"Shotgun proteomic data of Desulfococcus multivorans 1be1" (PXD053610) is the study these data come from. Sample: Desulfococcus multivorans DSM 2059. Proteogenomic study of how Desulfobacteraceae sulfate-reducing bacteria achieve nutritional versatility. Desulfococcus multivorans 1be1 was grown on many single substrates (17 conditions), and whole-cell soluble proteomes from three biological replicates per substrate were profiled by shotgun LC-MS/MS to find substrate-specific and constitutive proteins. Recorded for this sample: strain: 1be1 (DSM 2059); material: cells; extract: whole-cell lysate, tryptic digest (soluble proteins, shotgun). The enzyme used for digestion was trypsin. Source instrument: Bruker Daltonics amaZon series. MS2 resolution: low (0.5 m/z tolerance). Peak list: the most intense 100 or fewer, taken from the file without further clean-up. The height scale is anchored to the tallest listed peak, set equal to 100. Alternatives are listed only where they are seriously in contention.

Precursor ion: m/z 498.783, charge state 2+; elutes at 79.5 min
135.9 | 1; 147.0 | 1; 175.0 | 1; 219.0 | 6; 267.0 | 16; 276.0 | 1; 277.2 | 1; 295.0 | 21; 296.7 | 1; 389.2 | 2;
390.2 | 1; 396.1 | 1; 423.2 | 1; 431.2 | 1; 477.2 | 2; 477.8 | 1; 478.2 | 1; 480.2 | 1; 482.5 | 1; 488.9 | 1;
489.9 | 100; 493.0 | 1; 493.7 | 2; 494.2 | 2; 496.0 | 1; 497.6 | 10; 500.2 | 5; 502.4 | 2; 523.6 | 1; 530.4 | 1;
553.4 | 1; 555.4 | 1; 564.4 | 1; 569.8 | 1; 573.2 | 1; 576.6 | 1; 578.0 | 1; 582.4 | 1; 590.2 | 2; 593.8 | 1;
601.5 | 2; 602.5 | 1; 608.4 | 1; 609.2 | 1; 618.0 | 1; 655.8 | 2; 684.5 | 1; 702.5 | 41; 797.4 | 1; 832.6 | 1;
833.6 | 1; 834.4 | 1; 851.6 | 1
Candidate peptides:
  YMTVLLEK (high)
Molecular formula: C46H77N9O13S; Monoisotopic mass: 995.5362 Da; Matched intensity: 75%; Bond coverage: 3 of 7; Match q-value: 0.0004; Source protein: Small ribosomal subunit protein bS6 (rpsF, S7TQL5); Residues: 88-95; Species: Desulfococcus multivorans; Measured neutral mass: 995.551 Da
Peak annotations: y_3 = 389.2, y_5 = 601.5, y_6 = 702.5, b_2 = 295.0, b_4-H2O = 477.2, b_5-H2O = 590.2, a_2 = 267.0, precursor-H2O^2 = 489.9